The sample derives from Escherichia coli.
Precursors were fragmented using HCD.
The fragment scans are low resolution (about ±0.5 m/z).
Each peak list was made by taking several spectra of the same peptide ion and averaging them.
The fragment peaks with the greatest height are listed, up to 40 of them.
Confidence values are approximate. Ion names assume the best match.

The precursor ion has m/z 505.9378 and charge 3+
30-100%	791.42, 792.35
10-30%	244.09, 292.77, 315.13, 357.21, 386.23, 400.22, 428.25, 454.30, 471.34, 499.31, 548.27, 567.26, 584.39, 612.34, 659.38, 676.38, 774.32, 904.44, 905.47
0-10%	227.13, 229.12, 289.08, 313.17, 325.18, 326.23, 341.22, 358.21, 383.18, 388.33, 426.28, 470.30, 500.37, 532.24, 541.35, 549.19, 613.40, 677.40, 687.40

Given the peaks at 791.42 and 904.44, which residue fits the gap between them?
For a gap of 113.02, the match is leucine or isoleucine (L/I), with residue mass 113.08.

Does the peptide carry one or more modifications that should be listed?
Yes. Modification entry: carbamidomethylation on C10.

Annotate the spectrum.
y3	388.33
y4	548.27
y5	676.38
y6	791.42
y7	904.44
b4	313.17
b5	499.31
b6	612.34
y6-NH3	774.32
b5 iso1	500.37
y4 iso1	549.19
b6 iso1	613.40
y5 iso1	677.40
y6 iso1	792.35
y7 iso1	905.47

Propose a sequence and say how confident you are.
{"LAAGWLIDQC(cam)QLK": "firm, 99%"}

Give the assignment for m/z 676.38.
The peak at m/z 676.38 belongs to y5, i.e. the last 5 residues (QCQLK), charge 1+.